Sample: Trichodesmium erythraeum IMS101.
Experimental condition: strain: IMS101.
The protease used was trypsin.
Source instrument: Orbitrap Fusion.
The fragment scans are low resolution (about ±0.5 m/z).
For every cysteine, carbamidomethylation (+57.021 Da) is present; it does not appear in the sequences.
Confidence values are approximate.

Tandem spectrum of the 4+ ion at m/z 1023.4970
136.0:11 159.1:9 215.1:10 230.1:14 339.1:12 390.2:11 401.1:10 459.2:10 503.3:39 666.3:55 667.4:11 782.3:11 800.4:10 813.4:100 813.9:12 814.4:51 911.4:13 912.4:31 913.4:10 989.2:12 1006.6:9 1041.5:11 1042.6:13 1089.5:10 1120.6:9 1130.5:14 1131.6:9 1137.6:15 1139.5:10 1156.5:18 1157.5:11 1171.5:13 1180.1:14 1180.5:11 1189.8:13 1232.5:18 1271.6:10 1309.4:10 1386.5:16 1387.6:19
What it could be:
- VDTKPQLEIIADNVQCSHGATVSQLDDDEVFYLQSR [strong]
Formula: C175H276N48O63S
Monoisotopic mass: 4089.9590 Da
Precursor mass error: -0.0 ppm
Protein: FeS assembly protein SufD (Tery_4357, Q10WM5)
Position in protein: 378-413
Stretches of unproven order: V1-D2, T3-L7, A11-A20, V22-S23, Q24-L25, Q34-R36
Fragment matches:
136.0 → imm. Y
215.1 → b2
390.2 → y3
503.3 → y4
666.3 → y5
667.4 → y5 M+1
782.3 → b7
813.4 → y6
911.4 → b8
912.4 → y7
913.4 → y7 M+1
1006.6 → b9-H2O
1041.5 → y8
1089.5 → b20²⁺
1120.6 → b10-NH3
1130.5 → b21-H2O²⁺
1137.6 → b10
1139.5 → b21²⁺
1156.5 → y9
1157.5 → y9 M+1
1180.1 → b22-H2O²⁺
1232.5 → b23²⁺
1271.6 → y10
1386.5 → y11